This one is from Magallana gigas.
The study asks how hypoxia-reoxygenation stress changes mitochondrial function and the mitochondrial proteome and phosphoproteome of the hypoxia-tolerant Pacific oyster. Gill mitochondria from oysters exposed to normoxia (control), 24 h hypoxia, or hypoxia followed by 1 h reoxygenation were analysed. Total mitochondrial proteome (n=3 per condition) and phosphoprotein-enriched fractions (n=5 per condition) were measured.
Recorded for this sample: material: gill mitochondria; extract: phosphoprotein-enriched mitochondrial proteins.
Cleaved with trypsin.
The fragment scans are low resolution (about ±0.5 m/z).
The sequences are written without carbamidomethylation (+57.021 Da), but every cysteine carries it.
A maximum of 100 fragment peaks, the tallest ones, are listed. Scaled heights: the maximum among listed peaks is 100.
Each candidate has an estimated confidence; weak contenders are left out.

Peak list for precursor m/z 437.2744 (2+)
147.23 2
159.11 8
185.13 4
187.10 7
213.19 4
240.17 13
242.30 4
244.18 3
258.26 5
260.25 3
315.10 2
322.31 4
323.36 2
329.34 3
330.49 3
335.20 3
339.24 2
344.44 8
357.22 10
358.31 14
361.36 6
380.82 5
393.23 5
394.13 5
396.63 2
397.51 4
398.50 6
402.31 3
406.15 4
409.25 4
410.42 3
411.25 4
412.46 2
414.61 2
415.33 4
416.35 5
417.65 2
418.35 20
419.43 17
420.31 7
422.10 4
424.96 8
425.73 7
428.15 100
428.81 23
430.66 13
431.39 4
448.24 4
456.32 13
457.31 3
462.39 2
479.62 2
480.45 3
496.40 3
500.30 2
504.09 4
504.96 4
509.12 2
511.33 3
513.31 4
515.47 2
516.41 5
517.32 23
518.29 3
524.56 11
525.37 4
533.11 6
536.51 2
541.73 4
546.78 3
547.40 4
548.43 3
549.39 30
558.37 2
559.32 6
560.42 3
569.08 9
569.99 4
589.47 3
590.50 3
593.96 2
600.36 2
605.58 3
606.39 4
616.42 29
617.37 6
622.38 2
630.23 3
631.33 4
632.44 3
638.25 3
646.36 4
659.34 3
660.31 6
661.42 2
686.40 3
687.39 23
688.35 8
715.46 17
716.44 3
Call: GTVVVGTLK (high, 99%)
Calculated monoisotopic mass: 872.5331 Da | Mass error: +1.3 ppm | Cleavages seen: 6 of 8 | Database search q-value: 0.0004 | Precursor neutral mass: 872.534 Da | Order not shown by the fragments: G1-T2, L8-K9
Peak labels:
mz,ion
260.25,y2 +LK
418.35,y4 +GT
517.32,y5 +V
616.42,y6 +V
715.46,y7 +V
358.31,y7^2
159.11,b2 +GT
357.22,b4 +VV
456.32,b5 +V
513.31,b6 +G
240.17,b3-H2O
339.24,b4-H2O
428.15,precursor-H2O^2
457.31,b5+i
518.29,y5+i
617.37,y6+i
716.44,y7+i